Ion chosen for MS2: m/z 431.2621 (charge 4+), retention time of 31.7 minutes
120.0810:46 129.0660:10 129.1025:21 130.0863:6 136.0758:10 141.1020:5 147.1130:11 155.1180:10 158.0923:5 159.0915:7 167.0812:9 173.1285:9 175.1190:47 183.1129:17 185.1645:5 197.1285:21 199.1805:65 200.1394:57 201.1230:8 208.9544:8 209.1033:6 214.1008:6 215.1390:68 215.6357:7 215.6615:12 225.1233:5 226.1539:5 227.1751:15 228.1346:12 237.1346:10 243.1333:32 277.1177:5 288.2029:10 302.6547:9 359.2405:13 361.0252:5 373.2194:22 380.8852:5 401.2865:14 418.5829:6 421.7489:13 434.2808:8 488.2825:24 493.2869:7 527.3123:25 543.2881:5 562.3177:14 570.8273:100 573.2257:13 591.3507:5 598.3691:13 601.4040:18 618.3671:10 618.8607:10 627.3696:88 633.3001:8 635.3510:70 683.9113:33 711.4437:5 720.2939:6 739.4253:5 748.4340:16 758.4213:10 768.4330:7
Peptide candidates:
1. LLEILSGERLPKPTR (0.99)
Theoretical neutral mass: 1721.0200 Da; Mass error: -0.4 ppm; Explained intensity: 54%; Bond coverage: 9 of 14; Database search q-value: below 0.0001; Protein's organism: Echinococcus multilocularis; Precursor neutral mass: 1721.019 Da; Residues the ladder does not order: G7-E8, R9-L10, P11-K12, P13-T14
Peaks accounted for:
m/z 570.83: y10++
m/z 627.37: y11++
m/z 215.14: int(LE-CO)
m/z 199.18: a2+
m/z 175.12: y1+
m/z 683.91: y12++
m/z 243.13: int(LE)
m/z 527.31: y9++
m/z 373.22: y3+
m/z 183.11: int(LS-H2O)
m/z 748.43: y13++
m/z 227.18: b2+
m/z 562.32: y10-NH3++
m/z 598.37: y5+
m/z 618.86: y11-NH3++
m/z 618.37: y11-H2O++
m/z 173.13: int(LS-CO)
m/z 434.28: y7++
m/z 201.12: int(LS)
m/z 418.58: y11+++
m/z 226.15: int(PK)
m/z 158.09: y1-NH3+
m/z 225.12: int(LE-H2O)
m/z 380.89: y10+++
m/z 739.43: y13-H2O++

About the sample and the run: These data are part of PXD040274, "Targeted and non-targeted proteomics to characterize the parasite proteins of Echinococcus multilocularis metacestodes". The sample analysed here came from Echinococcus multilocularis. Recorded for this sample: material: metacestode vesicle tissue; method: nanoLC C18, Q Exactive, data-dependent label-free. Protein cleavage by trypsin. Precursors were fragmented using HCD.